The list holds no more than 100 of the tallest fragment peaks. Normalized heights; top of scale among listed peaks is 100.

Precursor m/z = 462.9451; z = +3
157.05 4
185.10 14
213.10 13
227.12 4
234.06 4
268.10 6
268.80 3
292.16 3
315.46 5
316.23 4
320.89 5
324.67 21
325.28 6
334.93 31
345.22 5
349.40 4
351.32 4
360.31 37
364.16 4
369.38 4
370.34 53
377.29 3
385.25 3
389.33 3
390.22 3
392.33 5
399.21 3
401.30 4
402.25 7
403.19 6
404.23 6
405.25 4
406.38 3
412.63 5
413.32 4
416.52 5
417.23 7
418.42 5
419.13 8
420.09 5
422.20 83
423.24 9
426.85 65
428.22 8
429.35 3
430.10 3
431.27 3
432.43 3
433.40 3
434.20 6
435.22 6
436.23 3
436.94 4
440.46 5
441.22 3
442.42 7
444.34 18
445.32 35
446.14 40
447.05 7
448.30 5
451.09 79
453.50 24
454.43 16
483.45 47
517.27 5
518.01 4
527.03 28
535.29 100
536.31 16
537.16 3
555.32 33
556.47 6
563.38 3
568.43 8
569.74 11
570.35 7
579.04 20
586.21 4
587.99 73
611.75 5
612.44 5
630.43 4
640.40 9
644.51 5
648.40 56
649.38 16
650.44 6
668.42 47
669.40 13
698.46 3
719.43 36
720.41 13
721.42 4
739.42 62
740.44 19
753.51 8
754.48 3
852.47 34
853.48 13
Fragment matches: [(234.06, "y2+ +SK"), (422.20, "y4+ +ST"), (535.29, "y5+ +L"), (648.40, "y6+ +I"), (324.67, "y6++"), (719.43, "y7+ +A"), (360.31, "y7++"), (445.32, "y9++ +GI"), (587.99, "y12++ +N[+0.9840]GL"), (213.10, "b2+ +VI"), (385.25, "b4+ +N[+0.9840]G"), (555.32, "b6+ +LG"), (668.42, "b7+ +I"), (334.93, "b7++"), (739.42, "b8+ +A"), (370.34, "b8++"), (852.47, "b9+ +I"), (426.85, "b9++"), (483.45, "b10++ +L"), (527.03, "b11++ +S"), (404.23, "y4-H2O+"), (579.04, "y12-H2O++"), (568.43, "b12-H2O++"), (185.10, "a2+"), (423.24, "y4+ isotope"), (536.31, "y5+ isotope"), (556.47, "b6+ isotope"), (649.38, "y6+ isotope"), (669.40, "b7+ isotope"), (720.41, "y7+ isotope"), (740.44, "b8+ isotope"), (853.48, "b9+ isotope")]
Proposed sequence: VIN[+0.9840]GLGIAILSTSK (prob. 98%)
Modifications: deamidation on N3 | Chemical formula: C62H111N15O20 | Theoretical neutral mass: 1385.8130 Da | Matched intensity: 68% | Observed mass: 1385.813 Da | Residues the ladder does not order: V1-I2, N3-G4, S13-K14

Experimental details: The enzyme used for digestion was trypsin. For these measurements the instrument was LTQ Orbitrap Velos and fragmentation was done by CID. Low-resolution MS/MS; allow 0.5 m/z on fragment masses.